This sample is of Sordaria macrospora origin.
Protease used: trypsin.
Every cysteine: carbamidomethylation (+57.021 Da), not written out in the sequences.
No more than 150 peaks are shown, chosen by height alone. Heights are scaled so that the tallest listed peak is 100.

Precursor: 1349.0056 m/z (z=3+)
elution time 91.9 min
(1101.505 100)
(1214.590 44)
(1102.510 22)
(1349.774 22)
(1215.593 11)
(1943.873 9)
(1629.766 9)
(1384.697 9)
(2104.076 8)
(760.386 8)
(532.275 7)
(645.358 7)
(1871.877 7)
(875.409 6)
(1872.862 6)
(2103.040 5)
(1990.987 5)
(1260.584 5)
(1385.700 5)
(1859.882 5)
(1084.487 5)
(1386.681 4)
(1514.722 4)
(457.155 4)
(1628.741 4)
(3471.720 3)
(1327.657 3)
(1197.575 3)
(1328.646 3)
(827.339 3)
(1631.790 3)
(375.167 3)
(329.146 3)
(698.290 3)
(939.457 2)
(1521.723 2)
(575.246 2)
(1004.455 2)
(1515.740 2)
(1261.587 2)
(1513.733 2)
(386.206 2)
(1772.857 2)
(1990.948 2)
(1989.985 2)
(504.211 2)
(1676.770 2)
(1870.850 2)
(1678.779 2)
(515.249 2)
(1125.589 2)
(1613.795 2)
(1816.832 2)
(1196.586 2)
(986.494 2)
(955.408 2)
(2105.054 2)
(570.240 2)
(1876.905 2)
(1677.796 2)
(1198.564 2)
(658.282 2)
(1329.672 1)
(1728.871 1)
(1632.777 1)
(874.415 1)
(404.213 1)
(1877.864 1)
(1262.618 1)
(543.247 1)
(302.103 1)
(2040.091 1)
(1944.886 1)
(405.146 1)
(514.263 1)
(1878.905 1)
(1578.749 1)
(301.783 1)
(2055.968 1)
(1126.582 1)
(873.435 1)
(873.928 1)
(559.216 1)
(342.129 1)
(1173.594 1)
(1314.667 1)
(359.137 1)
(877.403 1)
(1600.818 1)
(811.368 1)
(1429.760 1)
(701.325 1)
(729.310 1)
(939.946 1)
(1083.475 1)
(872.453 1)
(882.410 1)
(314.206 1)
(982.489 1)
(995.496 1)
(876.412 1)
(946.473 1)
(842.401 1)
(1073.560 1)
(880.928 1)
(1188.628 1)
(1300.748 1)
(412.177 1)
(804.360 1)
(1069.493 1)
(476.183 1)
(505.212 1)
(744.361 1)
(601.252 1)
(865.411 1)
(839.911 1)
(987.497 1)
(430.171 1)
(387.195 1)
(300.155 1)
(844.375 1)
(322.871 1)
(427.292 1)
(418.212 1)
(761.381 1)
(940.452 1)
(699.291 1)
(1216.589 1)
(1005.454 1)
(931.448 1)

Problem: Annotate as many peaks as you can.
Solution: 300.155 is internal-EGI, 314.206 is internal-SLL, 329.146 is internal-QEA, 342.129 is internal-PED, 359.137 is internal-GWD, 375.167 is b3, 386.206 is y3-H2O, 404.213 is y3, 405.146 is internal-M[Oxidation]QE, 427.292 is internal-SLLI, 430.171 is internal-AGWD, 457.155 is internal-PEDD, 504.211 is b4, 505.212 is b4 iso1, 514.263 is y4-H2O, 515.249 is y4-NH3, 532.275 is y4, 570.240 is internal-PEDDI, 575.246 is b5, 645.358 is y5, 658.282 is b6-H2O, 760.386 is y6, 804.360 is b7, 875.409 is y7, 876.412 is y7 iso1, 882.410 is b17++, 986.494 is b19-H2O++, 995.496 is b19++, 1004.455 is y8, 1005.454 is y8 iso1, 1083.475 is y9-H2O, 1084.487 is y9-NH3, 1101.505 is y9, 1102.510 is y9 iso1, 1196.586 is y10-H2O, 1197.575 is y10-NH3, 1214.590 is y10, 1215.593 is y10 iso1, 1216.589 is y10 iso2, 1260.584 is b12, 1261.587 is b12 iso1, 1327.657 is y11, 1384.697 is y12, 1385.700 is y12 iso1, 1513.733 is y13, 1628.741 is y14, 1676.770 is b16, 1859.882 is b18-NH3, 1871.877 is y16, 1876.905 is b18, 1989.985 is b19, 2055.968 is y18

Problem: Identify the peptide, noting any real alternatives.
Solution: VM[Oxidation]QEATQSGGVRPYGVSLLIAGWDEGILPEDDIQEQK
Confidence in the match: 0.99

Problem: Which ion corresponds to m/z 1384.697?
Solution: The peak at m/z 1384.697 belongs to y12, i.e. the last 12 residues (GILPEDDIQEQK), charge 1+.